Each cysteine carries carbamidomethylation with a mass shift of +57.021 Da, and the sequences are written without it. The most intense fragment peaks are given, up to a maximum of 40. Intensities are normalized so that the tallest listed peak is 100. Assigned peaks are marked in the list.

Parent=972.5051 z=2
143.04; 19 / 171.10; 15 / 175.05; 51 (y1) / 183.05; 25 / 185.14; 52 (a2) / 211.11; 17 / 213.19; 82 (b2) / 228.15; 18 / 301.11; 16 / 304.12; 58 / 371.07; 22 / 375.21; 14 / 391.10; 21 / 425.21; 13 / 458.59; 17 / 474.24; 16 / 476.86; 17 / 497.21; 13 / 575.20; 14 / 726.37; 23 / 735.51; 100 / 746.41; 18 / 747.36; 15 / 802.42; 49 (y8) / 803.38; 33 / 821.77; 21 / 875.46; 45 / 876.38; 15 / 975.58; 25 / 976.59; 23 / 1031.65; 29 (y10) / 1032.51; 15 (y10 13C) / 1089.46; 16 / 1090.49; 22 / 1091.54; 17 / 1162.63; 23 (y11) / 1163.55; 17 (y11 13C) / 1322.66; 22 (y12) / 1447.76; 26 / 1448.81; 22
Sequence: LVAQPLCMTQPTASGTLR (90%)
Mods: only the fixed ones; Molecular formula: C82H142N24O26S2; Calculated mass: 1942.9969 Da; Intensity explained: 32%; Bonds covered: 6 of 17; From protein: Rhotekin (Rtkn, Q6V7V2); Measured neutral mass: 1942.996 Da; Stretches of unproven order: L1-V2, A3-L6, T9-Q10, P11-L17

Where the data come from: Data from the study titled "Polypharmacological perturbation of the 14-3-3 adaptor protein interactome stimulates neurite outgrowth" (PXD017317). Source species: Rattus norvegicus. Sample conditions: material: cortical neuron lysate; time: 7 days in vitro; extract: GST-14-3-3 epsilon pull-down. Proteins were digested with trypsin. Source instrument: Orbitrap Fusion. MS2 resolution: low (0.5 m/z tolerance).